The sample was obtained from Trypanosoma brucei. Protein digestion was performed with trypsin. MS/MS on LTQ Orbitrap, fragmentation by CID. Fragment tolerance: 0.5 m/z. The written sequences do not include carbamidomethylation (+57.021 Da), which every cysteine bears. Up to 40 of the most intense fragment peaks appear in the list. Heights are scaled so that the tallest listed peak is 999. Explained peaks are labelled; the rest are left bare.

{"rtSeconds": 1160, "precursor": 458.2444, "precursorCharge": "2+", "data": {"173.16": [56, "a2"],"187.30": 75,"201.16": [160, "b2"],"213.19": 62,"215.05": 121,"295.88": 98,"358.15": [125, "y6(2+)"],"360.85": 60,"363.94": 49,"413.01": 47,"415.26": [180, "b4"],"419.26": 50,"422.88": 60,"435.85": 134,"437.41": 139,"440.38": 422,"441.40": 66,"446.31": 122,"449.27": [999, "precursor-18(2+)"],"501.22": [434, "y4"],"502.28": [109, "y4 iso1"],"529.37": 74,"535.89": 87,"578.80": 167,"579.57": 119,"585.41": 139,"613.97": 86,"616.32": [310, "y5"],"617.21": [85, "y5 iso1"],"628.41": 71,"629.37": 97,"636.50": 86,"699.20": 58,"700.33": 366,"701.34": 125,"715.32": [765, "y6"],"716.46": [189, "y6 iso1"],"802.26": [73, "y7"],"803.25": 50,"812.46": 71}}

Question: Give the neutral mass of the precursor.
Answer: It is 914.474 Da, since (m/z − 1.00728) × 2 gives that value.

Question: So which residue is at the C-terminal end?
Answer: Lysine, i.e. K.

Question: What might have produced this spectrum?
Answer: LSVDPEQK
Estimated probability: 95%
Alternatives: none found

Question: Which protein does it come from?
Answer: Lipophosphoglycan biosynthetic protein, putative (Tb03.28C22.1060, Q57W94), residues 111 to 118.

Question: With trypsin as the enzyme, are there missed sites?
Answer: No missed sites.